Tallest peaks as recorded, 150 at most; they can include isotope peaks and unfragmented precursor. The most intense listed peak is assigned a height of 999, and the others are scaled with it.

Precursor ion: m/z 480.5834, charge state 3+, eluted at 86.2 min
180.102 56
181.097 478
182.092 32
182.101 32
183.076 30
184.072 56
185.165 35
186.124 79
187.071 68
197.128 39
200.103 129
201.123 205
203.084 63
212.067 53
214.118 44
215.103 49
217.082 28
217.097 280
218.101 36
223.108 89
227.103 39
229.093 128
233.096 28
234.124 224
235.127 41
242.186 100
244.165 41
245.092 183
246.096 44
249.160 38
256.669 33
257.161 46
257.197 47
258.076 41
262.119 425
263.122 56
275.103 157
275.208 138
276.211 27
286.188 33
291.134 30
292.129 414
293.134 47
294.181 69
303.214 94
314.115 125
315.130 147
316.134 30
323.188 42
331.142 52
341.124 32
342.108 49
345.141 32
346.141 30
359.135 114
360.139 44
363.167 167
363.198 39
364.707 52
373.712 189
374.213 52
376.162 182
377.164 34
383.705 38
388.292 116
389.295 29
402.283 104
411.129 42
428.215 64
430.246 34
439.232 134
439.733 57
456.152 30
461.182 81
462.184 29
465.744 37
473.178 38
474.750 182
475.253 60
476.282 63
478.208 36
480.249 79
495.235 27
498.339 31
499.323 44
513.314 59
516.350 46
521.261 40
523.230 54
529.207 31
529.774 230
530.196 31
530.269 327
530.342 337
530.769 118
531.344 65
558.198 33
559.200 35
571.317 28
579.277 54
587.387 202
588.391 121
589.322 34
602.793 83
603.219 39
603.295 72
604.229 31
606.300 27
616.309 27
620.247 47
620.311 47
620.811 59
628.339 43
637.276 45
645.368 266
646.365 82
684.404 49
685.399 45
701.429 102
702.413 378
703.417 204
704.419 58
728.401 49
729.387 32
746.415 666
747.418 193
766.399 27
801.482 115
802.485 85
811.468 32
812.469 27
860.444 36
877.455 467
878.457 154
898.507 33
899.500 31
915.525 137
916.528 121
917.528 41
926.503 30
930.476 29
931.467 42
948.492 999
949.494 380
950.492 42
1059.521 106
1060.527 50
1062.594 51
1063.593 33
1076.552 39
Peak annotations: 200.103 int. QA; 201.123 b_2; 203.084 int. AM; 217.082 int. TD; 233.096 int. MT; 257.161 y_4-NH3^2+; 286.188 y_2-NH3; 292.129 int. YQ; 293.134 int. YQ 13C; 303.214 y_2; 323.188 y_5^2+; 331.142 int. QAM; 345.141 int. TDQ; 363.167 int. YQA; 364.707 y_6-H2O^2+; 373.712 y_6^2+; 374.213 y_6^2+ 13C; 402.283 y_3; 439.232 y_7^2+; 439.733 y_7^2+ 13C; 465.744 y_8-H2O^2+; 474.750 y_8^2+; 475.253 y_8^2+ 13C; 513.314 y_4-NH3; 529.774 y_9-H2O^2+; 530.269 y_9-NH3^2+; 530.342 y_4; 530.769 y_9-NH3^2+ 13C; 531.344 y_4 13C; 620.311 y_10^2+; 620.811 y_10^2+ 13C; 628.339 y_5-NH3; 645.368 y_5; 728.401 y_6-H2O; 729.387 y_6-NH3; 746.415 y_6; 747.418 y_6 13C; 877.455 y_7; 878.457 y_7 13C; 930.476 y_8-H2O; 931.467 y_8-NH3; 948.492 y_8; 949.494 y_8 13C; 950.492 y_8 13C2; 1059.521 y_9-NH3; 1060.527 y_9-NH3 13C; 1076.552 y_9
Matches: {"SIYQAMTDQVKR": "99%"}
Modifications: none
Chemical formula: C61H102N18O20S
Precursor error: +3.1 ppm
Share of listed intensity explained: 48%
Backbone bonds with an ion: 9 of 11
Taxon: Chlorobaculum tepidum
Measured neutral mass: 1438.728 Da

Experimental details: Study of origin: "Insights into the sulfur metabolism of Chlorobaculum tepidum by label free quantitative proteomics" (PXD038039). Origin (species): Chlorobaculum tepidum TLS. Sample details: material: whole cell lysate; time: 40 hours post incubation. Cleavage enzyme: trypsin. The fragments were produced by HCD.